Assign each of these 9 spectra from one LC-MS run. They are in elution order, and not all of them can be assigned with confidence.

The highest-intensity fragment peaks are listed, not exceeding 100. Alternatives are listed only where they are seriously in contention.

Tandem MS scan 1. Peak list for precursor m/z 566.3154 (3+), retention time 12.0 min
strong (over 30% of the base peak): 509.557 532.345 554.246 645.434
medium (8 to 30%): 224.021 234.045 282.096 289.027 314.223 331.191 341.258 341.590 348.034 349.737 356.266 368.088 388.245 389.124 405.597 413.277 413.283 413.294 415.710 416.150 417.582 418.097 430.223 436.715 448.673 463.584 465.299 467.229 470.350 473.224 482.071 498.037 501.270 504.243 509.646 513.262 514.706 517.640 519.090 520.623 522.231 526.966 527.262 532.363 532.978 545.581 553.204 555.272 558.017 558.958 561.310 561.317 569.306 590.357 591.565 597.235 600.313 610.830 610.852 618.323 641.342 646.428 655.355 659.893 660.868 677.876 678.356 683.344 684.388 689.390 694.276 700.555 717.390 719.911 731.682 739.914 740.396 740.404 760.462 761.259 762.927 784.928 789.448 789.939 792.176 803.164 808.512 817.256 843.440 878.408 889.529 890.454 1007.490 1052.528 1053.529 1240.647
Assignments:
* 388.245 = b3
* 436.715 = b8-NH3^2+
* 532.345 = y5
* 600.313 = b5-H2O
* 618.323 = b5
* 645.434 = y6
* 655.355 = y12^2+
* 739.914 = b13^2+
* 784.928 = y14^2+
* 789.448 = b14^2+
* 808.512 = y7
* 1052.528 = b9
* 1053.529 = b9 isotope
Call: KMKETAEAYLGKKVT
Reliability: confident

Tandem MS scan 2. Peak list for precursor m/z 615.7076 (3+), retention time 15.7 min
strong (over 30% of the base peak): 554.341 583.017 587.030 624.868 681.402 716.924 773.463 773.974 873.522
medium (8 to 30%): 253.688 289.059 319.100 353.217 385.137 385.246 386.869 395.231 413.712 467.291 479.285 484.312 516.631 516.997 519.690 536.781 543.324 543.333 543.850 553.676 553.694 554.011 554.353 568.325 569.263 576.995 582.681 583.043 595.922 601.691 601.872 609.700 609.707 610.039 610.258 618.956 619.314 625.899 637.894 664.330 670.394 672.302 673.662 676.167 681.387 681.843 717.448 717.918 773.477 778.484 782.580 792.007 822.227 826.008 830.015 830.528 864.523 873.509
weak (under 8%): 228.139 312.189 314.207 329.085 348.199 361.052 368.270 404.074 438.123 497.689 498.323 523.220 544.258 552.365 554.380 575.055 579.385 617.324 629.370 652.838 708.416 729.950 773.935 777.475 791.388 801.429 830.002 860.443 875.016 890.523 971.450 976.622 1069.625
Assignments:
* 314.207 = int. SLL
* 385.246 = int. SLLA
* 479.285 = y8^2+
* 484.312 = b5
* 543.333 = y9^2+
* 553.676 = y14^3+
* 554.011 = y14^3+ isotope
* 554.341 = y14^3+ 2nd isotope
* 579.385 = b6-H2O
* 582.681 = y15^3+
* 583.017 = y15^3+ isotope
* 609.707 = parent-H2O^3+
* 610.039 = parent-NH3^3+
* 624.868 = y10^2+
* 681.402 = y11^2+
* 708.416 = y12-NH3^2+
* 716.924 = y12^2+
* 773.463 = y13^2+
* 830.002 = y14^2+
* 864.523 = y15-H2O^2+
* 873.522 = y15^2+
Call: VSLLALYKGKKERPRS
Reliability: confident

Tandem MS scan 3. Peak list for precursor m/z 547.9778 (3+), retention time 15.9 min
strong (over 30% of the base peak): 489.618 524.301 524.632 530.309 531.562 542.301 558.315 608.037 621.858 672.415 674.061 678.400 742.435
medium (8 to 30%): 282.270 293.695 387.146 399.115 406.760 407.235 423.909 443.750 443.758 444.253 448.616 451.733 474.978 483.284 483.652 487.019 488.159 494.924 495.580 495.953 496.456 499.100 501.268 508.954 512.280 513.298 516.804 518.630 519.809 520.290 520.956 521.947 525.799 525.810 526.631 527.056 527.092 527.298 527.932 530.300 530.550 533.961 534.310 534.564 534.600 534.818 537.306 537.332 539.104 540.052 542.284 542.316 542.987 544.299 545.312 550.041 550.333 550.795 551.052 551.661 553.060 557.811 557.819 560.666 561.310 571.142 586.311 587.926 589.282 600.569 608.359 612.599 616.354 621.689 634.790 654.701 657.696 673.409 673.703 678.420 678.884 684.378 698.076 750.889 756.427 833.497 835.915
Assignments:
* 293.695 = y5^2+
* 443.750 = y7^2+
* 444.253 = y7^2+ isotope
* 501.268 = y8^2+
* 524.301 = y13^3+
* 524.632 = y13^3+ isotope
* 542.301 = parent-NH3^3+
* 557.811 = y9^2+
* 621.858 = y10^2+
* 678.400 = y11^2+
* 742.435 = y12^2+
* 756.427 = b7
Call: ASQLKLDHYRAALR
Reliability: confident

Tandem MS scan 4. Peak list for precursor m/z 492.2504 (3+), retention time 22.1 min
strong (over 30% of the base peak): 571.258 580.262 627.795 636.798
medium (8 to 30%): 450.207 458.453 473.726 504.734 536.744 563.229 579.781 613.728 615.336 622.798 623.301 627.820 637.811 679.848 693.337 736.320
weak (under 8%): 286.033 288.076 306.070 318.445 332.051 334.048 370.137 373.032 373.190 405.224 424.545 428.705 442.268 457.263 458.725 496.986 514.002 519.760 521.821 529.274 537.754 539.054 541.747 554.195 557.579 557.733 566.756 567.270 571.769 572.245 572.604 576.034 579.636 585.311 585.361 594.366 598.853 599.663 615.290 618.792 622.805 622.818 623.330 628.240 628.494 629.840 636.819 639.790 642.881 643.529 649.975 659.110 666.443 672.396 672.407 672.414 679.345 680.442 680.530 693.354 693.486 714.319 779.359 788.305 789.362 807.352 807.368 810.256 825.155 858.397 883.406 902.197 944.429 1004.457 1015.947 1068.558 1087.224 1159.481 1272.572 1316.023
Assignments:
* 405.224 = int. TFR
* 442.268 = int. QSLL
* 536.744 = b9^2+
* 571.258 = b10-H2O^2+
* 580.262 = b10^2+
* 627.795 = b11-H2O^2+
* 629.840 = y11^2+
* 636.798 = b11^2+
* 693.337 = b12^2+
* 736.320 = b6
* 789.362 = b7-H2O
* 807.368 = b7
* 944.429 = b8
* 1272.572 = b11
Call: DTTFRDAHQSLLA
Reliability: confident

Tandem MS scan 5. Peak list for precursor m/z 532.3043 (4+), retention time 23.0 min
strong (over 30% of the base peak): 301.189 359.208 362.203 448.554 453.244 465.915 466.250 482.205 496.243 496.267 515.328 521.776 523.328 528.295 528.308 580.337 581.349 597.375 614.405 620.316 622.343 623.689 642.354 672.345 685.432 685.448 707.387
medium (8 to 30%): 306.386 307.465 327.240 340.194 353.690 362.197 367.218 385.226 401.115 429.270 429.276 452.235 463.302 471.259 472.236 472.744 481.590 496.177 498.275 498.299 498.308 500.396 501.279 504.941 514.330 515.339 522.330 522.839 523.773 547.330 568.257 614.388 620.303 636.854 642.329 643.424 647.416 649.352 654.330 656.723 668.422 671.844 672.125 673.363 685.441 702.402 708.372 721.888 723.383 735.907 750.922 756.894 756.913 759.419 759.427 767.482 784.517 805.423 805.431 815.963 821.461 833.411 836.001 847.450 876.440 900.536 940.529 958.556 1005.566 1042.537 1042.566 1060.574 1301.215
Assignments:
* 353.690 = b6-NH3^2+
* 359.208 = b3
* 362.197 = b6^2+
* 385.226 = y3-NH3
* 472.236 = b8^2+
* 496.267 = b4
* 498.308 = y4-NH3
* 504.941 = b14^3+
* 515.328 = y4
* 521.776 = b9^2+
* 597.375 = y5-NH3
* 614.405 = y5
* 623.689 = y17^3+
* 668.422 = y6-NH3
* 671.844 = b12^2+
* 685.432 = y6
* 702.402 = y13^2+
* 723.383 = b6
* 750.922 = y14-NH3^2+
* 756.894 = b14^2+
* 759.427 = y14^2+
* 767.482 = y7-NH3
* 784.517 = y7
* 815.963 = y15^2+
* 1042.537 = b9
Call: TRTHINYGVKGDVAVIRIN
Reliability: confident

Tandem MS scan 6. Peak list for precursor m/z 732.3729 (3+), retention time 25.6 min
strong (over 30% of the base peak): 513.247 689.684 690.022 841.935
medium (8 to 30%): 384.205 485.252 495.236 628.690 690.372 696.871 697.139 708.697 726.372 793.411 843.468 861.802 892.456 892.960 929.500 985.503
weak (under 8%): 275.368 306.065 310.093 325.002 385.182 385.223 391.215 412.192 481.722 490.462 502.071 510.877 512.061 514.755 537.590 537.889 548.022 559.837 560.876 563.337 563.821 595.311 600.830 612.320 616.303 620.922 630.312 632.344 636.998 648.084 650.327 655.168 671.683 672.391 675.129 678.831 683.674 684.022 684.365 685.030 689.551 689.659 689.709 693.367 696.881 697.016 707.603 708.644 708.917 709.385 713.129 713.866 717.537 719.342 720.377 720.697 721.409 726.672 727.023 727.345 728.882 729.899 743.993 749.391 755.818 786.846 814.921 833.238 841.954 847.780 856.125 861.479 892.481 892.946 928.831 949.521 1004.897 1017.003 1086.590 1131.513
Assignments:
* 384.205 = a4
* 412.192 = b4
* 485.252 = a5
* 495.236 = b5-H2O
* 513.247 = b5
* 684.365 = y12-H2O^2+
* 689.684 = y18^3+
* 690.022 = y18^3+ isotope
* 693.367 = y12^2+
* 708.697 = y19^3+
* 720.377 = y13-NH3^2+
* 726.372 = parent-H2O^3+
* 728.882 = y13^2+
* 793.411 = y14^2+
* 841.935 = y15^2+
* 892.456 = y16^2+
* 892.960 = y16^2+ isotope
* 949.521 = y8
* 985.503 = y17^2+
* 1086.590 = y9
Call: AGPWTPEAAVEHPEAVRQLH
Reliability: fairly confident

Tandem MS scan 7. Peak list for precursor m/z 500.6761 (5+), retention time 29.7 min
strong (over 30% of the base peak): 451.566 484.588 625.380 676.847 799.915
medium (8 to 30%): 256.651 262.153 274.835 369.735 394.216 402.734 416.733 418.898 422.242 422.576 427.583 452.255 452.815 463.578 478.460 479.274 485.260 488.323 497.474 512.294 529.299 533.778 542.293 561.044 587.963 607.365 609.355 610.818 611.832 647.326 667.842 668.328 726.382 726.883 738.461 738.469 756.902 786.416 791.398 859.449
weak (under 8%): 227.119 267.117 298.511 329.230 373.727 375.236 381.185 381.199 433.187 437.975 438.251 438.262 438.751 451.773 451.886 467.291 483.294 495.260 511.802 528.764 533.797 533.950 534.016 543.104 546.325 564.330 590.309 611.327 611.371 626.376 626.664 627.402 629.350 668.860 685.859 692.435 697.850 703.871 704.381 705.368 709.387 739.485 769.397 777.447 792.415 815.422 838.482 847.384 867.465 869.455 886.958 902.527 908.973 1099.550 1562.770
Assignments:
* 369.735 = y6^2+
* 381.199 = int. HSR
* 394.216 = b10^3+
* 416.733 = b7-NH3^2+
* 451.566 = b12^3+
* 452.255 = b8-NH3^2+
* 484.588 = b13^3+
* 488.323 = y4
* 533.778 = b9-NH3^2+
* 542.293 = b9^2+
* 546.325 = b5-H2O
* 564.330 = b5
* 587.963 = b15^3+
* 607.365 = y5-H2O
* 610.818 = b11-NH3^2+
* 625.380 = y5
* 667.842 = b12-H2O^2+
* 668.328 = b12-NH3^2+
* 676.847 = b12^2+
* 726.382 = b13^2+
* 726.883 = b13^2+ isotope
* 738.461 = y6
* 791.398 = b14-NH3^2+
* 799.915 = b14^2+
Call: RRPPGREAYPGDVFYLHSRLL
Reliability: fairly confident

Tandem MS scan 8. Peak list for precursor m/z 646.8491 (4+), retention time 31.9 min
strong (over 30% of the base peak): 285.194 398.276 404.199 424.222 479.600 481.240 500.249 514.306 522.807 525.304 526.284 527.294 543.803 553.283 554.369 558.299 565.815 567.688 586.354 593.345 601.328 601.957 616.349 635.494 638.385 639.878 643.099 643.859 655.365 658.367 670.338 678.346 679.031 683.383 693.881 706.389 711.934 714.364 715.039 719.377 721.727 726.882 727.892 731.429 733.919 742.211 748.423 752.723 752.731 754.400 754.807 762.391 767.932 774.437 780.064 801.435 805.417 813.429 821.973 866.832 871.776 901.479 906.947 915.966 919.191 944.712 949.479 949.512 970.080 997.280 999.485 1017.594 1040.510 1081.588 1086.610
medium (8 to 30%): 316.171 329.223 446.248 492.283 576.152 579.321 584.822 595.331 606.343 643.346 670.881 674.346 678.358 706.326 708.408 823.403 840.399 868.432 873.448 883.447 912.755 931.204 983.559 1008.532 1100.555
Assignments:
* 329.223 = b3
* 424.222 = y3
* 481.240 = y4
* 492.283 = b9^2+
* 500.249 = y9^2+
* 554.369 = b5
* 565.815 = b10^2+
* 606.343 = b11-H2O^2+
* 638.385 = b6-NH3
* 678.346 = y13^2+
* 719.377 = y14-NH3^2+
* 727.892 = y14^2+
* 733.919 = b14-H2O^2+
* 752.723 = y21^3+
* 801.435 = y15^2+
* 813.429 = y7
* 821.973 = b16^2+
* 906.947 = y17-H2O^2+
* 915.966 = y17^2+
* 983.559 = b9
* 999.485 = y9
* 1100.555 = y10
Call: KTVPKTVDNFVALATGEKGFGYKN
Reliability: confident

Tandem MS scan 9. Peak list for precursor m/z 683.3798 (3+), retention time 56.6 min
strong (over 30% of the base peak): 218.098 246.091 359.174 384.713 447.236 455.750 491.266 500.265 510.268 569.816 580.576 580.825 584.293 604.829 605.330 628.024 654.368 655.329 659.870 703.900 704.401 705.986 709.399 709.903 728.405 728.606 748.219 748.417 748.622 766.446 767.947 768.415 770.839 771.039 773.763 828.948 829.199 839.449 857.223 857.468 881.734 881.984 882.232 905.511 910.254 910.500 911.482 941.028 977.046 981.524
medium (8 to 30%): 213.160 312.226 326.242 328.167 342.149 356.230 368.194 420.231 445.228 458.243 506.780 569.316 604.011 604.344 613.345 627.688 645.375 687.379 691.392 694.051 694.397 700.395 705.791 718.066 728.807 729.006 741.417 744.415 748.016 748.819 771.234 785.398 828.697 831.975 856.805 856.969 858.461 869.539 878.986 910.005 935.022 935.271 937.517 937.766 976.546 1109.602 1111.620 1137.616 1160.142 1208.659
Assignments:
* 420.231 = y7^2+
* 447.236 = y8-NH3^2+
* 455.750 = y8^2+
* 491.266 = y9^2+
* 569.316 = y10^2+
* 569.816 = b11^2+
* 605.330 = b12^2+
* 839.449 = y7
* 910.005 = y17^2+
* 910.500 = y8
* 911.482 = b9
* 981.524 = y9
* 1137.616 = y10
Call: DNGIVLLGERAAKCRAYAK
Reliability: leaning

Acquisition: The biological source of the sample is Mus musculus. The sample: material: liver; extract: endogenous peptide extract. The samples were not digested with a protease. MS instrument: timsTOF HT.